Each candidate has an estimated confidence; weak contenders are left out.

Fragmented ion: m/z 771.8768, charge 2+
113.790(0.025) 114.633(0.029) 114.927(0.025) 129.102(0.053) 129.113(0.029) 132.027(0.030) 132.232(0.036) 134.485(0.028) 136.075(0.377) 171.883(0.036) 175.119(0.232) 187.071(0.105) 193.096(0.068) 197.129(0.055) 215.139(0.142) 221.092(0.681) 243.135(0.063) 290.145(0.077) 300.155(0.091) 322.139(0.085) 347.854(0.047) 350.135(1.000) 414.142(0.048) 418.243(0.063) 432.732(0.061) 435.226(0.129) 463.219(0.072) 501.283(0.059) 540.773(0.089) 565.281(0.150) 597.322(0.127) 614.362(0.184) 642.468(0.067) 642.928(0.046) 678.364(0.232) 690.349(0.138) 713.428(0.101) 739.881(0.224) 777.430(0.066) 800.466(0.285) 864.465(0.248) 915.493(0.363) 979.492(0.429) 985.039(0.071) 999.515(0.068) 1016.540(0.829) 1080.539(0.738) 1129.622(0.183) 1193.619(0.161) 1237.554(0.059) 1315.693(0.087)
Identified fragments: 175.12 is y(1); 290.15 is y(2); 418.24 is y(3); 565.28 is y(4); 678.36 is y(5); 777.43 is y(6); 864.47 is y(7); 432.73 is y(7)^2; 979.49 is y(8); 1080.54 is y(9); 540.77 is y(9)^2; 1193.62 is y(10); 597.32 is y(10)^2; 690.35 is y(12)^2; 221.09 is b(2); 350.14 is b(3); 463.22 is b(4); 501.28 is y(4)-CH4SO; 614.36 is y(5)-CH4SO; 713.43 is y(6)-CH4SO; 800.47 is y(7)-CH4SO; 915.49 is y(8)-CH4SO; 1016.54 is y(9)-CH4SO; 1129.62 is y(10)-CH4SO; 1315.69 is y(12)-CH4SO; 193.10 is a(2); 322.14 is a(3); 435.23 is a(4); 739.88 is precursor-CH4SO^2; 187.07 is internal-GE; 197.13 is internal-IT-H2O; 215.14 is internal-IT; 243.14 is internal-EI; 300.16 is internal-GEI; 129.11 is imm. R; 136.08 is imm. Y
Best hit: YGEITDSVIM[Oxidation]KDR (0.99)
Formula: C65H107N17O24S
Calculated monoisotopic mass: 1541.7396 Da
Error: -0.3 ppm
Intensity explained: 92%
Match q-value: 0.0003
Precursor neutral mass: 1541.739 Da
Order taken from the database: none

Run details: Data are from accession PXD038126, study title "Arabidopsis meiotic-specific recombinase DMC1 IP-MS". The material is from Arabidopsis thaliana. Sample conditions: treatment: anti-FLAG immunoprecipitation. The digesting enzyme was trypsin. Instrument: Orbitrap Fusion Lumos; fragmentation: HCD.